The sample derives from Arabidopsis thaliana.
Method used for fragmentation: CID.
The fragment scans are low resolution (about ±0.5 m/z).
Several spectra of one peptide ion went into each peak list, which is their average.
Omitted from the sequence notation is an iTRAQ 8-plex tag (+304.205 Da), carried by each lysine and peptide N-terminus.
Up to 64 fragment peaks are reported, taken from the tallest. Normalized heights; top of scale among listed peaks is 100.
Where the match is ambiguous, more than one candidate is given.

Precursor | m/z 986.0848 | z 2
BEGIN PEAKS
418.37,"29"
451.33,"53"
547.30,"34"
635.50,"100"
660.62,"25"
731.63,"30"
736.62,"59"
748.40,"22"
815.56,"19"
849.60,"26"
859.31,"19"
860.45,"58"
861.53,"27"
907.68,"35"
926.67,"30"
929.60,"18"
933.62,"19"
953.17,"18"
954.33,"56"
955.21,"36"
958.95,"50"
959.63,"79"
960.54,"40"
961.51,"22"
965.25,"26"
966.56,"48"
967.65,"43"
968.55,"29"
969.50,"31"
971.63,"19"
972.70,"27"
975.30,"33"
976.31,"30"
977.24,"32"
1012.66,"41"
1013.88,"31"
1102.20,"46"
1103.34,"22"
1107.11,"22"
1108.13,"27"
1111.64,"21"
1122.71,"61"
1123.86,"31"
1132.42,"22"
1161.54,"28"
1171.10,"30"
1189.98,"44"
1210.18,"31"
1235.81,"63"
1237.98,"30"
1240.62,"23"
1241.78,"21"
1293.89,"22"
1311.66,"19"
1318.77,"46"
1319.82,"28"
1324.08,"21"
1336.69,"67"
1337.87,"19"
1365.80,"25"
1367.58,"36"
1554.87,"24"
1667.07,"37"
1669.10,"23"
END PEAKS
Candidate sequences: {"LELAEVYLTPSK": "99%"}
Modifications: only the fixed ones
Chemical formula: C77[13C]14H151N19[15N]2O26
Calculated mass: 1970.1550 Da
Cleavages seen: 10 of 11
Source protein: Proteasome subunit alpha type-4-A (PAC1, O81148)
Organism: Arabidopsis thaliana
Fragment annotation:
mz,ion
451.33,y1
635.50,y3
736.62,y4
849.60,y5
1012.66,y6
1111.64,y7
1240.62,y8
1311.66,y9
418.37,b1
547.30,b2
660.62,b3
731.63,b4
860.45,b5
959.63,b6
1122.71,b7
1235.81,b8
1336.69,b9
1318.77,b9-H2O
977.24,precursor-H2O++
861.53,b5 M+1
960.54,b6 M+1
1123.86,b7 M+1
1241.78,y8 M+1
1319.82,b9-H2O M+1
1337.87,b9 M+1